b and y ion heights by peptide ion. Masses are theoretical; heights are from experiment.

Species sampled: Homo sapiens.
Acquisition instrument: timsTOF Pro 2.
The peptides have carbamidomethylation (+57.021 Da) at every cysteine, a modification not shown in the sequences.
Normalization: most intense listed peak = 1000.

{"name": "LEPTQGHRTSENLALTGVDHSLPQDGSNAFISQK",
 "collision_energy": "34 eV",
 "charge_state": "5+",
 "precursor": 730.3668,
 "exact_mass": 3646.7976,
 "peaks": [[347.200, 1000, "y6²⁺"], [362.203, 562, "y3"], [475.287, 663, "y4"], [476.248, 53, "y9²⁺"], [597.791, 734, "y11²⁺"], [622.356, 503, "y5"], [646.318, 539, "y12²⁺"], [675.823, 722, "b12²⁺"], [693.393, 621, "y6"], [767.884, 627, "b14²⁺"], [807.436, 497, "y7"], [824.426, 663, "b15²⁺"], [874.950, 278, "b16²⁺"], [894.468, 456, "y8"], [919.474, 444, "b8"], [950.463, 769, "y18²⁺"], [951.489, 515, "y9"], [952.995, 136, "b18²⁺"], [1000.987, 609, "y19²⁺"], [1057.529, 822, "y20²⁺"], [1066.516, 302, "y10"], [1179.096, 615, "b22²⁺"], [1194.575, 71, "y11"], [1291.628, 438, "y12"], [1349.165, 450, "b25²⁺"]]}

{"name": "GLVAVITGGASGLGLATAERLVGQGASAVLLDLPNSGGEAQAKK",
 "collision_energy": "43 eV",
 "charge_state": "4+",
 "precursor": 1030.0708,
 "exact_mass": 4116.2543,
 "peaks": [[270.181, 556, "b3"], [440.287, 1000, "b5"], [553.371, 385, "b6"], [654.419, 687, "b7"], [768.461, 479, "b9"], [926.531, 296, "b11"], [989.501, 379, "y10"], [1086.554, 331, "y11"], [1199.638, 201, "y12"], [1340.225, 337, "y27²⁺"], [1639.889, 296, "y34²⁺"]]}

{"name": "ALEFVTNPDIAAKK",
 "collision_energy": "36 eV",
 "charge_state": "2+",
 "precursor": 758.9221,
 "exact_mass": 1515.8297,
 "peaks": [[314.171, 943, "b3"], [461.239, 743, "b4"], [530.366, 781, "y5"], [661.356, 476, "b6"], [957.536, 647, "y9"], [1056.605, 1000, "y10"], [1203.673, 524, "y11"]]}